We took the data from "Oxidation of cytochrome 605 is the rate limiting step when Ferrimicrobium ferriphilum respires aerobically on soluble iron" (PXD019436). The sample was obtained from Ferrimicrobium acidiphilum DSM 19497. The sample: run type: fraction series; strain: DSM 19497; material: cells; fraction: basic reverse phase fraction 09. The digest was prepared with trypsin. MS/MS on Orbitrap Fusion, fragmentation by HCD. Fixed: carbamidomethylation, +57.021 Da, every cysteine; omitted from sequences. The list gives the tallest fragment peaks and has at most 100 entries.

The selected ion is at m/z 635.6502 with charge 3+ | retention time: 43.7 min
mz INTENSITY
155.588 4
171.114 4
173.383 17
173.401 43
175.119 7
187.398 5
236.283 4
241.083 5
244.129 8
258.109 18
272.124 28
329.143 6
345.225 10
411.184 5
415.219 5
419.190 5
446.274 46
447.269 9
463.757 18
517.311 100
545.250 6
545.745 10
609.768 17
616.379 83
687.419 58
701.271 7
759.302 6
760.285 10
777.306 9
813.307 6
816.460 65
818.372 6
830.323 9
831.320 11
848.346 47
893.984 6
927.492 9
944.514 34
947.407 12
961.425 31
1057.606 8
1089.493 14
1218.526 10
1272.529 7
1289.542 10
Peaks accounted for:
- y5, 517.31
- y6, 616.38
- y8, 816.46
- y7, 687.42
- b8, 848.35
- y4, 446.27
- y9, 944.51
- b9, 961.43
- b3, 272.12
- y9-H2O 2+, 463.76
- int. QE, 258.11
- b10, 1089.49
- b8-NH3, 831.32
- y3, 345.23
- b12, 1289.54
- b11, 1218.53
- b7-NH3, 760.29
- y9-NH3, 927.49
- b8-H2O, 830.32
- b7, 777.31
- a3, 244.13
- y10, 1057.61
- b12-NH3, 1272.53
- y1, 175.12
- b7-H2O, 759.30
- b4, 419.19
- int. AV, 171.11
Peptide call: DGVFNDEAIQEAVATVAR (0.99)
Mass error: +0.6 ppm
Bond coverage: 12 of 17
Observed mass: 1903.929 Da
Stretches of unproven order: D1-V3, N5-E7, V16-A17